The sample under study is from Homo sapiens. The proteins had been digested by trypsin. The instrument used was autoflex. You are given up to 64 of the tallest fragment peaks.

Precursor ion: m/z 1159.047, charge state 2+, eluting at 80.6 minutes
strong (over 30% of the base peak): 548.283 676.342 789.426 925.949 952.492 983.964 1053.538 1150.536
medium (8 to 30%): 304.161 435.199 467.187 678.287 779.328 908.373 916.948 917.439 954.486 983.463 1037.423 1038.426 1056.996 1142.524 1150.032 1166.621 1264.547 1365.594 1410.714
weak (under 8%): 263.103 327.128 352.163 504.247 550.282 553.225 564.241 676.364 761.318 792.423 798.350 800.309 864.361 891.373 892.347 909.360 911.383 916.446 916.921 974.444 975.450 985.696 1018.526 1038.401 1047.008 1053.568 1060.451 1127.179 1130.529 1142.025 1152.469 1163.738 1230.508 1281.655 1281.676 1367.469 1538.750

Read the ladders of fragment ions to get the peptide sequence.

The precursor's neutral mass is 2316.079 Da, given m/z 1159.047 and charge 2+.

Series: y; read from: C-terminus; start: water plus a proton (19.018):
y2 304.161: +285.143 = a gap that fits E + R, or V + W (order open)
y3 435.199: +131.038 = M
y4 548.283: +113.084 = L/I
y5 676.342: +128.059 = Q
y6 789.426: +113.084 = L/I
y7 952.492: +163.066 = Y
y8 1053.538: +101.046 = T
y9 1166.621: +113.083 = L/I
y? 1538.750: +372.129 = an open gap
What remains between the final y ion and the whole peptide (MH+)? 778.34 = an open gap

Beginning at a proton (1.007), read the b ions from the N-terminus:
b? 352.163: +351.156 = an open gap
b? 467.187: +115.024 = D
b? 564.241: +97.054 = P
b? 678.287: +114.046 = N
b? 779.328: +101.041 = T
b? 908.373: +129.045 = E
b? 1037.423: +129.050 = E
b? 1264.547: +227.124 = a gap that fits A + R, or L/I + N, or Q + V (order open)
b? 1365.594: +101.047 = T

Across the two ladders, b 1037.423 to the complement of y 1166.621: 114.05 = N

The steps fix {351.156}DPNTEENLTYLQLM{285.143}, where a mass stands for residues that they leave open. Any L could be I.

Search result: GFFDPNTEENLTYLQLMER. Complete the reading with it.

GFF accounts for the 351.156 gap (calc. 351.158).
ER accounts for the 285.143 gap (calc. 285.144).
Its calculated mass is 2316.073 Da, and the precursor gives 2316.079.

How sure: 0.99
Assigned peaks:
internal-FD: 263.103
y2: 304.161
internal-DPN: 327.128
b3: 352.163
y3: 435.199
b4: 467.187
y4: 548.283
b5: 564.241
y5: 676.342
b6: 678.287
b7-H2O: 761.318
b7: 779.328
y6: 789.426
b8: 908.373
y15-H2O^2+: 916.948
y15-NH3^2+: 917.439
y15^2+: 925.949
y7: 952.492
y16^2+: 983.463
b9: 1037.423
y8: 1053.538
y17^2+: 1056.996
y18^2+: 1130.529
prec-H2O^2+: 1150.032
prec-NH3^2+: 1150.536
y9: 1166.621
b11: 1264.547
b12: 1365.594
y12: 1538.750